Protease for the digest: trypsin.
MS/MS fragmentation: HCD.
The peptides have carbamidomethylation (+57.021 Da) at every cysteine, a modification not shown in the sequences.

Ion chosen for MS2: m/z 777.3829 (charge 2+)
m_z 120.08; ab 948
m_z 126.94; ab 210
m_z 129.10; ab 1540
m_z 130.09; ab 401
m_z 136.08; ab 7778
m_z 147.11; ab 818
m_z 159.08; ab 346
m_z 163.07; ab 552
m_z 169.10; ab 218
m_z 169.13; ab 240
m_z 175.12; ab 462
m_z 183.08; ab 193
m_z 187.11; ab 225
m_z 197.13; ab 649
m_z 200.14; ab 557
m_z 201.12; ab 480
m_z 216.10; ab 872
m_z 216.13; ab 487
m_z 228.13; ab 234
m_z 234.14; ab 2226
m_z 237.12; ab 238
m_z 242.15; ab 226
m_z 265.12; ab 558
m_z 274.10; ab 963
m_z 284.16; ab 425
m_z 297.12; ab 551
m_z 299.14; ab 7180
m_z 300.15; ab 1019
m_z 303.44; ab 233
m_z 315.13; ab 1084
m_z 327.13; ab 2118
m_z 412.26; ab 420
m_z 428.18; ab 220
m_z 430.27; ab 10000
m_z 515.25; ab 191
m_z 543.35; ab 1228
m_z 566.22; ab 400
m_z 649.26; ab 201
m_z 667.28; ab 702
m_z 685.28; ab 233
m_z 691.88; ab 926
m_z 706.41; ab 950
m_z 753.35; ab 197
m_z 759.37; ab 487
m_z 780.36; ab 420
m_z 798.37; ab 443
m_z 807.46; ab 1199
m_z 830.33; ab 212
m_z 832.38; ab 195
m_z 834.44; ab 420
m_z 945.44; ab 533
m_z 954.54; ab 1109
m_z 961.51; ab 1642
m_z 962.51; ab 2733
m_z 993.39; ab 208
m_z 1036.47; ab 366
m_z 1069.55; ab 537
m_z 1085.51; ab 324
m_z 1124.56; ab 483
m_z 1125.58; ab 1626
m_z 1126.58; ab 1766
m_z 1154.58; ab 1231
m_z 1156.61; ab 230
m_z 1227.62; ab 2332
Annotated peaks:
| m/z | ion |
|---|---|
| 147.11 | y1 +K |
| 234.14 | y2 +S |
| 430.27 | y4 +PV |
| 543.35 | y5 +I |
| 706.41 | y6 +Y |
| 807.46 | y7 +T |
| 954.54 | y8 +F |
| 1069.55 | y9 +D |
| 1126.58 | y10 +G |
| 1227.62 | y11 +T |
| 327.13 | b2 +YY |
| 428.18 | b3 +T |
| 129.10 | y1-H2O |
| 130.09 | y1-NH3 |
| 216.13 | y2-H2O |
| 412.26 | y4-H2O |
| 830.33 | b7-H2O |
| 993.39 | b8-H2O |
| 299.14 | a2 |
| 159.08 | int(TG) |
| 169.10 | int(VS-H2O) |
| 169.13 | int(PV-CO) |
| 187.11 | int(VS) |
| 197.13 | int(PV) |
| 237.12 | int(YT-CO) |
| 265.12 | int(YT) |
| 274.10 | int(TGD) |
| 284.16 | int(PVS) |
| 120.08 | imm F |
| 136.08 | imm Y |
Top hit: YYTGDFTYIPVSK 0.99
Elemental formula: C75H104N14O22
Precursor error: +4.0 ppm
Backbone bonds with an ion: 10 of 12
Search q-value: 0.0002
Observed mass: 1552.751 Da